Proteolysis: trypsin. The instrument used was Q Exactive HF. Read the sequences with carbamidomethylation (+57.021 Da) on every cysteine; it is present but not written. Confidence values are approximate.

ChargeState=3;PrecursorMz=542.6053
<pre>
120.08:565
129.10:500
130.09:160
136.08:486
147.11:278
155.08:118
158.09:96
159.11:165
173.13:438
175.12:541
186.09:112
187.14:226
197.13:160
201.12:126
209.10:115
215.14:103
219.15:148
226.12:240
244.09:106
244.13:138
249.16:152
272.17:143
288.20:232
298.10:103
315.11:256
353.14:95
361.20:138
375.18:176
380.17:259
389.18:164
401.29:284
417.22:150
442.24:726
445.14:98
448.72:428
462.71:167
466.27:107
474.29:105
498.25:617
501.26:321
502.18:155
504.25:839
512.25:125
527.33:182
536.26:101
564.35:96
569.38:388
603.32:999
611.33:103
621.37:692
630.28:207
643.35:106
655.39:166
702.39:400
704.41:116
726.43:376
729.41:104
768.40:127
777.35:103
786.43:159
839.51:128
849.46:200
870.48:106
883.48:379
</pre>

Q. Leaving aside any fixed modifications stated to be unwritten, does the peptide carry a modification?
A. No, there is none to report.

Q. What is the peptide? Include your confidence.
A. DRDDKFFVVSNAGR
Reliability: 99%
Other candidates: none close

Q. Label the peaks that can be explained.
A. Imm-F 120.08; y(1)-NH3 158.09; y(1) 175.12; b(6)-H2O++ 380.17; b(6)++ 389.18; y(4) 417.22; b(7)++ 462.71; y(5) 504.25; b(8)++ 512.25; y(6) 603.32; b(5) 630.28; y(7) 702.39; b(6) 777.35; y(8) 849.46

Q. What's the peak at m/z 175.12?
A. Ion y(1) is the peak at m/z 175.12: the last residue (R), charge 1+.

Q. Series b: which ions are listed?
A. b5, b6, b7 and b8.